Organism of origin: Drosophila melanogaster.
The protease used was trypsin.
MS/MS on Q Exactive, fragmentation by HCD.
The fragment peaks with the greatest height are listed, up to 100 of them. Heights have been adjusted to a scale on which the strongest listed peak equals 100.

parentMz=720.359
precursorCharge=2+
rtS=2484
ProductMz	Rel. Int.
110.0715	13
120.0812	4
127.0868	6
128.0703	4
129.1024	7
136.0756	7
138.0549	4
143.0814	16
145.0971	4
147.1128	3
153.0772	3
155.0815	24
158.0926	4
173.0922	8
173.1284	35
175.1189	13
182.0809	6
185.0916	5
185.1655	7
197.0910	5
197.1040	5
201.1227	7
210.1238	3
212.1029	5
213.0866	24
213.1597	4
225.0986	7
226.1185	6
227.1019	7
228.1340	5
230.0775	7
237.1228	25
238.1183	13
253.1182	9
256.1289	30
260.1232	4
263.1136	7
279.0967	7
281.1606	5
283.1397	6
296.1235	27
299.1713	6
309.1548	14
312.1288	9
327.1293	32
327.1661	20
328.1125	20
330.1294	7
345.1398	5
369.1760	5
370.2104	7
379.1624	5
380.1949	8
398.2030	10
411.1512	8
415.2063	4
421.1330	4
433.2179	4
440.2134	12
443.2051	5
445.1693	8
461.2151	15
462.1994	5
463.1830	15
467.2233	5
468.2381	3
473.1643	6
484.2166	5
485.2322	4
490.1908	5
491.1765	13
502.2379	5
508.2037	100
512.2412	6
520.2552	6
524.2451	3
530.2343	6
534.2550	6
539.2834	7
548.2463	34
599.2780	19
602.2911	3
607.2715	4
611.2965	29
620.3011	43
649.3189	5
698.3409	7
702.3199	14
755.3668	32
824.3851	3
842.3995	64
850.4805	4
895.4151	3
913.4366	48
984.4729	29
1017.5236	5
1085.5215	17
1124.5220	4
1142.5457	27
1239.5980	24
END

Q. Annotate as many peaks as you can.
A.
136.0756,immonium Y
158.0926,y1-NH3
173.1284,a2
175.1189,y1
201.1227,b2
238.1183,int. PGT-H2O
256.1289,int. PGT
327.1661,int. PGTA
398.2030,int. PGTAA
485.2322,int. PGTAAS
512.2412,y4
534.2550,y11-H2O++
599.2780,y5
611.2965,y13-H2O++
620.3011,y13++
698.3409,y6
755.3668,y7
824.3851,y8-H2O
842.3995,y8
913.4366,y9
984.4729,y10
1085.5215,y11
1124.5220,y12-H2O
1142.5457,y12
1239.5980,y13

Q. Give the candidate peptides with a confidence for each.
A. SLPGTAASGVSSSYR
How sure: 99%

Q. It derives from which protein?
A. MIP15933p (Eb1-RA, D3DMK3), residues 171 to 185 (shared; other genes: 1).

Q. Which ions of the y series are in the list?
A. y1, y4, y5, y6, y7, y8, y9, y10, y11, y12 and y13.